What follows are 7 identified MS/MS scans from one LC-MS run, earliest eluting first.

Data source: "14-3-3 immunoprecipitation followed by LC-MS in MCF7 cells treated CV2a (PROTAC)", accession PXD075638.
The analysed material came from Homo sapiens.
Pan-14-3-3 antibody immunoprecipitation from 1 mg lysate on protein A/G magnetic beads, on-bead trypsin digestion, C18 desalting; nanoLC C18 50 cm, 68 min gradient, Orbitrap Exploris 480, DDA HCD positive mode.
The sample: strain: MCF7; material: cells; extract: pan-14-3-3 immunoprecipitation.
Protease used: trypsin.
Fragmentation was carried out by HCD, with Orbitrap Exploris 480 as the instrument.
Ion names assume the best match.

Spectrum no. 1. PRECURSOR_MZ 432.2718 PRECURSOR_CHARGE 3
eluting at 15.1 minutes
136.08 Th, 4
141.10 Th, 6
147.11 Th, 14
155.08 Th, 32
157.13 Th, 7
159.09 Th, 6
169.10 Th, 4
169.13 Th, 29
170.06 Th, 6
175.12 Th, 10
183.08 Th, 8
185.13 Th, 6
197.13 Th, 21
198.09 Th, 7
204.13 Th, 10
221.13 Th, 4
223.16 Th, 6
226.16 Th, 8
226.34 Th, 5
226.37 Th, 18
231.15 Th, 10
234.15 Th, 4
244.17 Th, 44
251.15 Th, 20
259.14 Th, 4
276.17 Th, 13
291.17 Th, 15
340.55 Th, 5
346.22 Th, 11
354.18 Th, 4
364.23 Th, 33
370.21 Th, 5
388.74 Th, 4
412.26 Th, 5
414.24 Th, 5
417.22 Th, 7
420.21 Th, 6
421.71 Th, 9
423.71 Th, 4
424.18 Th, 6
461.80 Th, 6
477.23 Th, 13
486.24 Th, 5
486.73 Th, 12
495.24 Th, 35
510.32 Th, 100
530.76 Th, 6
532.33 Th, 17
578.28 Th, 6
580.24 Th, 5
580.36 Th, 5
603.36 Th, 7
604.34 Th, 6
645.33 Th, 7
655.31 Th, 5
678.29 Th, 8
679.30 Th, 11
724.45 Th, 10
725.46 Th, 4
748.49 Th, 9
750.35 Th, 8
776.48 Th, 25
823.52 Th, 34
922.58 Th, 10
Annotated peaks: 147.11 [y1]; 226.16 [y2-H2O]; 244.17 [y2]; 259.14 [b2-NH3]; 276.17 [b2]; 340.55 [y9+++]; 412.26 [y7++]; 461.80 [y8++]; 510.32 [y9++]; 580.36 [PVVQR internal]; 724.45 [y6]; 823.52 [y7]; 922.58 [y8]
Plausible peptides:
1. FKPVVQRPVPK	99%
PTMs: none
Protein match: Protein cordon-bleu (COBL, O75128)
Protein's organism: Homo sapiens
Measured neutral mass: 1293.794 Da

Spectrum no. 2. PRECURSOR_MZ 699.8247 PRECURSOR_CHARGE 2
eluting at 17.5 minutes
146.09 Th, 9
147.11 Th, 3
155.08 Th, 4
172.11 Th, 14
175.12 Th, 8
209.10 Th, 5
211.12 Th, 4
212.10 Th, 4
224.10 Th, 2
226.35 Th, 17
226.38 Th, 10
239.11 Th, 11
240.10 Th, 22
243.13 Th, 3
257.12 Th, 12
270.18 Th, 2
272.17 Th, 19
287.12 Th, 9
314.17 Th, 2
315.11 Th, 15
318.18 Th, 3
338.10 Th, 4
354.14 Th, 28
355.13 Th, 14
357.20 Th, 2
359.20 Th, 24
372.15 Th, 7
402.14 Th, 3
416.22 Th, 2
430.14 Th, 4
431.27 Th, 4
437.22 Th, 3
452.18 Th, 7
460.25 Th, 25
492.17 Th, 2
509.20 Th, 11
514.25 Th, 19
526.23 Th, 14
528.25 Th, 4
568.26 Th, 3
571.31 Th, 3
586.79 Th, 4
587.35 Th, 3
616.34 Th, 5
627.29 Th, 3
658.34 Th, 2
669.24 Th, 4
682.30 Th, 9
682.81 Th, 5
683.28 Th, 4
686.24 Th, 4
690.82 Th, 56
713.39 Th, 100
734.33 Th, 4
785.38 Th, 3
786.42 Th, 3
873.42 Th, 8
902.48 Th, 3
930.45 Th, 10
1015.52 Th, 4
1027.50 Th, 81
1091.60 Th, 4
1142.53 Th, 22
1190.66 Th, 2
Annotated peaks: 155.08 [PG internal]; 175.12 [y1]; 239.11 [b2-H2O]; 240.10 [b2-NH3]; 257.12 [b2]; 315.11 [PGC[+57.0215] internal]; 354.14 [b3-H2O]; 355.13 [b3-NH3]; 357.20 [y7++]; 359.20 [y3]; 372.15 [b3]; 430.14 [DPGC[+57.0215] internal]; 437.22 [y8++]; 452.18 [b4-NH3]; 460.25 [y4]; 509.20 [b5-NH3]; 514.25 [y10++]; 526.23 [b5]; 568.26 [PGC[+57.0215]PGV internal]; 616.34 [y6]; 690.82 [precursor-H2O++]; 713.39 [y7]; 873.42 [y8]; 930.45 [y9]; 1027.50 [y10]; 1142.53 [y11]
Plausible peptides:
1. QQDPGC[+57.0215]PGVTPSR	99%
PTMs: carbamidomethylation on C6
Protein match: Inactive tyrosine-protein kinase PRAG1 (PRAG1, Q86YV5)
Protein's organism: Homo sapiens
Measured neutral mass: 1397.635 Da

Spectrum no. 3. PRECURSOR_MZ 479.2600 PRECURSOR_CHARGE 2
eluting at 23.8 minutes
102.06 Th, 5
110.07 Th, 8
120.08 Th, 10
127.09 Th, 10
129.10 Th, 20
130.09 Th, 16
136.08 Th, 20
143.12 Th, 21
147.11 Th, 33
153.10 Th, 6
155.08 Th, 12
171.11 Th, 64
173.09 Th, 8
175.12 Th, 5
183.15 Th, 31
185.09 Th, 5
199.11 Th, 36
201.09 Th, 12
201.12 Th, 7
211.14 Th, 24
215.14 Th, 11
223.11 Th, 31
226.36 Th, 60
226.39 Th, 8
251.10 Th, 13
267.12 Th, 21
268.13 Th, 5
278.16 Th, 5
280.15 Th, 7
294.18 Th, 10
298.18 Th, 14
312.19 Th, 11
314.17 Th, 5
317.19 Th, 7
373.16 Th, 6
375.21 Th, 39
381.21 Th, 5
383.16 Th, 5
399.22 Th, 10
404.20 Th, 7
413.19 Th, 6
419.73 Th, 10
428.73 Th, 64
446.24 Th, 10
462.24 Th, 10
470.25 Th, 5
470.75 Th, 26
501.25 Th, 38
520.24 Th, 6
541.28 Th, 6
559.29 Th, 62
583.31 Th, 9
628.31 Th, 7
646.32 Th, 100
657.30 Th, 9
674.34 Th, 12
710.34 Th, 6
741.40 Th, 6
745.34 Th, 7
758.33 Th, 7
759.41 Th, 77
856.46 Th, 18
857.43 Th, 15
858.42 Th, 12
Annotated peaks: 129.10 [y1-H2O]; 130.09 [y1-NH3]; 147.11 [y1]; 171.11 [a2]; 183.15 [PL-CO internal]; 185.09 [SP internal]; 199.11 [b2]; 201.12 [LS internal]; 211.14 [PL internal]; 223.11 [y4-NH3++]; 278.16 [y2]; 280.15 [y5++]; 294.18 [b3-H2O]; 298.18 [PLS internal]; 312.19 [b3]; 375.21 [y3]; 381.21 [b4-H2O]; 399.22 [b4]; 413.19 [PSPM internal]; 419.73 [y8-H2O++]; 428.73 [y8++]; 462.24 [y4]; 470.25 [precursor-H2O++]; 470.75 [precursor-NH3++]; 541.28 [y5-H2O]; 559.29 [y5]; 583.31 [b6]; 628.31 [y6-H2O]; 646.32 [y6]; 741.40 [y7-H2O]; 759.41 [y7]; 856.46 [y8]
Plausible peptides:
1. TPLSPSPMK	90%
PTMs: none
Protein match: Cytospin-A (SPECC1L, Q69YQ0)
Protein's organism: Homo sapiens
Measured neutral mass: 956.505 Da

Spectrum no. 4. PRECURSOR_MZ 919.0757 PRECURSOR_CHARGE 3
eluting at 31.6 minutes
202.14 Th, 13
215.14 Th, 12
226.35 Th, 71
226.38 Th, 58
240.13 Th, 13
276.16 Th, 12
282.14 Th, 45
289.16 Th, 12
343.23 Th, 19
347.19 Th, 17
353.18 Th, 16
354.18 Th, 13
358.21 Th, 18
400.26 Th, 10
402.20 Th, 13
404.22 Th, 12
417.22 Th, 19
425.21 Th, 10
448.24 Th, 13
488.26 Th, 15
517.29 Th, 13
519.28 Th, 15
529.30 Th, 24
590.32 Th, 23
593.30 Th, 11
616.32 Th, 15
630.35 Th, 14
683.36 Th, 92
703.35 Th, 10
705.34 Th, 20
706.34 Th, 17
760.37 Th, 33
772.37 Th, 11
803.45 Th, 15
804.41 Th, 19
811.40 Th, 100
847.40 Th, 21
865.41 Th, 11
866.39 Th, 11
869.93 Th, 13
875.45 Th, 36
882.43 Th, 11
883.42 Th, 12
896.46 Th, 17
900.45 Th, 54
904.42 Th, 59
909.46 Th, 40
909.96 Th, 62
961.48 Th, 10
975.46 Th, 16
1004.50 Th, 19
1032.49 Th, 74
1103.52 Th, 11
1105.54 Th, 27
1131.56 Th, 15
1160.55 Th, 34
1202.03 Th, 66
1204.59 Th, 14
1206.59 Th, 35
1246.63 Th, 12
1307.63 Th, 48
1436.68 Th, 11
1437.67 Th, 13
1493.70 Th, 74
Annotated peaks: 240.13 [APA internal]; 282.14 [b3]; 289.16 [y3]; 353.18 [b4]; 354.18 [PGAGA internal]; 417.22 [y5]; 425.21 [PGAGAA internal]; 488.26 [y6]; 616.32 [y8]; 703.35 [y9]; 760.37 [y10]; 847.40 [y11]; 904.42 [y12]; 975.46 [y13]; 1032.49 [y14]; 1103.52 [y15]; 1160.55 [y16]; 1202.03 [y33++]
Plausible peptides:
1. [+42.0106]-AAPAPGAGAASGGAGC[+57.0215]SGGGAGAGAGSGSGAAGAGGR	90%
PTMs: acetylation on the N-terminus and carbamidomethylation on C16
Protein match: F-box/SPRY domain-containing protein 1 (FBXO45, P0C2W1)
Protein's organism: Homo sapiens
Measured neutral mass: 2754.205 Da
Likely interfering peptide: TLKGETTTEAVDAATAEK [z=2] - 215.14 [b2]; 276.16 [y2]; 343.23 [b3]; 347.19 [y3]; 400.26 [b4]; 448.24 [y4]; 519.28 [y5]; 529.30 [b5]; 590.32 [y6]; 630.35 [b6]; 705.34 [y7]; 804.41 [y8]; 875.45 [y9]; 961.48 [b9]; 1004.50 [y10]; 1105.54 [y11]; 1206.59 [y12]; 1307.63 [y13]; 1436.68 [y14]; 1493.70 [y15]

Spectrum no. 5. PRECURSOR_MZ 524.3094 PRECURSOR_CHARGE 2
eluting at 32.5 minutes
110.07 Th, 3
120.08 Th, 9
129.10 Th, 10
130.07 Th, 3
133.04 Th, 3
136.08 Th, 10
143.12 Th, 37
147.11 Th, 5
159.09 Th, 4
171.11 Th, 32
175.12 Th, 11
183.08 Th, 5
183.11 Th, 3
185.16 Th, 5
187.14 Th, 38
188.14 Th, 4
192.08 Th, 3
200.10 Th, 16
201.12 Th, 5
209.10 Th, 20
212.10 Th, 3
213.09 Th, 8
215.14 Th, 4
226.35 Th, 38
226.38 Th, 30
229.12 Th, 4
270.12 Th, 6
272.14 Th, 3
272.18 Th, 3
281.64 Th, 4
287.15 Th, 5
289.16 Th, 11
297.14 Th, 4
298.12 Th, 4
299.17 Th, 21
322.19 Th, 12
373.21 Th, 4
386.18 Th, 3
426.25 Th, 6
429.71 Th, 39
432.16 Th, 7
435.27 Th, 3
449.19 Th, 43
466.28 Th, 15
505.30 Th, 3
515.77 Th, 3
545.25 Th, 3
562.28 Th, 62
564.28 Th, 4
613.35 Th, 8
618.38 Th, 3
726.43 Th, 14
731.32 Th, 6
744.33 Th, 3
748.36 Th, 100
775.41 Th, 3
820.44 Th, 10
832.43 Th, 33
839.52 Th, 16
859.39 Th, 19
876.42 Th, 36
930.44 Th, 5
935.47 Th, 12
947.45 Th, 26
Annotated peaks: 110.07 [Imm-H]; 120.08 [Imm-F]; 175.12 [y1]; 209.10 [b2]; 272.18 [y2]; 322.19 [b3]; 435.27 [b4]; 466.28 [y4]; 613.35 [y5]; 726.43 [y6]; 839.52 [y7]
Plausible peptides:
1. AHLLFPPPR	90%
PTMs: none
Protein match: Protein FAM83H (FAM83H, Q6ZRV2)
Protein's organism: Homo sapiens
Measured neutral mass: 1046.604 Da
Likely interfering peptide: VAQWLC[+57.0215]NR [z=2] - 171.11 [b2]; 289.16 [y2]; 299.17 [b3]; 449.19 [y3]; 562.28 [y4]; 748.36 [y5]; 876.42 [y6]; 947.45 [y7]

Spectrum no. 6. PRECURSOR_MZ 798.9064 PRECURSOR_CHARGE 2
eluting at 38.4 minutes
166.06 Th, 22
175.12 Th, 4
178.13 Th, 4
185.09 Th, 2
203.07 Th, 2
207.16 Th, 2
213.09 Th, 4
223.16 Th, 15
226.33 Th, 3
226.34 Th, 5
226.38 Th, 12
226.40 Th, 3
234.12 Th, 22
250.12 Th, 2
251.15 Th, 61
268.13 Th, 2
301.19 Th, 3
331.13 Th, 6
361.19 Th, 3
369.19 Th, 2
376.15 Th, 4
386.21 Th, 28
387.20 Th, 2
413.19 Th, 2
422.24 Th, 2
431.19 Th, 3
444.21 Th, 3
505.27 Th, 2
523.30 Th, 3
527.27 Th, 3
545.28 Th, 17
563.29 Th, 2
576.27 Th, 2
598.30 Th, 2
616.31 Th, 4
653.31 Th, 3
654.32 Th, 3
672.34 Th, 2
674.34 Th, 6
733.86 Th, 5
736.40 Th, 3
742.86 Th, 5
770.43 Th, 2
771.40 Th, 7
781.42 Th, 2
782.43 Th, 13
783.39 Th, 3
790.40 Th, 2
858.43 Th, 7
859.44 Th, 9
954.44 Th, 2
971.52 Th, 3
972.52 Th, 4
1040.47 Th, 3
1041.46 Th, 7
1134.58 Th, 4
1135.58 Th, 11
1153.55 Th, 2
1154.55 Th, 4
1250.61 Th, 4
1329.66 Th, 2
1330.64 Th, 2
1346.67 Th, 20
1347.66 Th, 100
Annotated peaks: 175.12 [y1]; 223.16 [a2]; 251.15 [b2]; 361.19 [b6-H2O++]; 376.15 [PDY internal]; 576.27 [PDYLS internal]; 733.86 [y12-NH3++]; 771.40 [y6]; 790.40 [precursor-NH3++]; 858.43 [y7]; 971.52 [y8]; 1134.58 [y9]; 1346.67 [y11]
Plausible peptides:
1. LHPDYLSPEEIQR	99%
PTMs: none
Protein match: MICAL-like protein 2 (MICALL2, Q8IY33)
Protein's organism: Homo sapiens
Measured neutral mass: 1595.798 Da

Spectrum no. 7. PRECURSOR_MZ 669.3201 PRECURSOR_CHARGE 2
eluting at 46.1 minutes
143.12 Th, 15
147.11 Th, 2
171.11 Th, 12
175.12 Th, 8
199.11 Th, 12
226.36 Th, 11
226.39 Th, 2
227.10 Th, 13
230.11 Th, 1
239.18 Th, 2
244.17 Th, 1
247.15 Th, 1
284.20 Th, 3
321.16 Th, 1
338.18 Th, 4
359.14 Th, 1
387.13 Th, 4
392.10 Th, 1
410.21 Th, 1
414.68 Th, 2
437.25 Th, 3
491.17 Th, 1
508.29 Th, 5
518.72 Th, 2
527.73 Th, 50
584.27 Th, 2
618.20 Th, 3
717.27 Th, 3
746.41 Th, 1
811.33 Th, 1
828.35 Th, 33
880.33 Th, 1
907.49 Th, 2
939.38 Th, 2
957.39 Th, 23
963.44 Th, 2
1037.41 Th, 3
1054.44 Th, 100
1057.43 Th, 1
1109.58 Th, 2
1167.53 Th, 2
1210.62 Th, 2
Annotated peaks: 143.12 [a2]; 171.11 [b2]; 175.12 [y1]; 199.11 [PE-CO internal]; 227.10 [PE internal]; 284.20 [b3]; 321.16 [y2-NH3]; 338.18 [y2]; 387.13 [PEC[+57.0215] internal]; 392.10 [C[+57.0215]C[+57.0215]A internal]; 414.68 [y6++]; 437.25 [y3]; 491.17 [C[+57.0215]C[+57.0215]AV internal]; 508.29 [y4]; 518.72 [y8-H2O++]; 527.73 [y8++]; 584.27 [y9++]; 618.20 [PEC[+57.0215]C[+57.0215]A internal]; 717.27 [PEC[+57.0215]C[+57.0215]AV internal]; 811.33 [y6-NH3]; 828.35 [y6]; 939.38 [y7-H2O]; 957.39 [y7]; 1037.41 [y8-NH3]; 1054.44 [y8]; 1167.53 [y9]
Plausible peptides:
1. GLIPEC[+57.0215]C[+57.0215]AVYR	99%
PTMs: carbamidomethylation on C6 and carbamidomethylation on C7
Protein match: Serine/threonine-protein kinase B-raf (BRAF, P15056)
Protein's organism: Homo sapiens
Measured neutral mass: 1336.626 Da